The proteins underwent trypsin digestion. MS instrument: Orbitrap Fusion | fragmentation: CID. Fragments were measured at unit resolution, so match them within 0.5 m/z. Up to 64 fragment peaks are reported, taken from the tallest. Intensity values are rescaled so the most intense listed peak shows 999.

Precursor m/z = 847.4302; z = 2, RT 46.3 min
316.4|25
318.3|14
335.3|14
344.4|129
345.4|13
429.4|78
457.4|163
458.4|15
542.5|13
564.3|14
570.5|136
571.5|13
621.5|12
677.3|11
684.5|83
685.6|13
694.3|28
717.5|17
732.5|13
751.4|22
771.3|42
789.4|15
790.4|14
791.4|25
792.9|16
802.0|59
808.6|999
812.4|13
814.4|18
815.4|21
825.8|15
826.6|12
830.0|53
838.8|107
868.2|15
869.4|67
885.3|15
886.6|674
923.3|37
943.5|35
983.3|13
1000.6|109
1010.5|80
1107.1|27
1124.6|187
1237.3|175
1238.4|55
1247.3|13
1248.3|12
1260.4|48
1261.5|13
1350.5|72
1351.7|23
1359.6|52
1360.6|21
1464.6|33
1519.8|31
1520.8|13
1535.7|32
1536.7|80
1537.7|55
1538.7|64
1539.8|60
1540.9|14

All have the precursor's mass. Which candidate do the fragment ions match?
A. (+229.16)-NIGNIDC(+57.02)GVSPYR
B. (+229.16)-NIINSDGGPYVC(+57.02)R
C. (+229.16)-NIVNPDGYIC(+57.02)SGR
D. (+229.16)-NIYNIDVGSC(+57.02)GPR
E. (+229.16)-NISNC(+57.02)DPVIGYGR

B, sequence (+229.16)-NIINSDGGPYVC(+57.02)R. The b and y ion matches total 7 for A, 20 for B, 6 for C, 6 for D and 5 for E.

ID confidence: 0.99
Interpreted peaks: a1 (316.4) | b1 (344.4) | a2 (429.4) | b2 (457.4) | b2 M+1 (458.4) | b3 (570.5) | b3 M+1 (571.5) | b4 (684.5) | b4 M+1 (685.6) | y5 (694.3) | y6 (751.4) | y7-17 (791.4) | y7 (808.6) | precursor-18^2 (838.8) | b6-17 (869.4) | b6 (886.6) | b7 (943.5) | b8 (1000.6) | y9 (1010.5) | y10 (1124.6) | y12 (1350.5) | y12 M+1 (1351.7) | b11 (1359.6) | b11 M+1 (1360.6) | b12 (1519.8) | b12 M+1 (1520.8)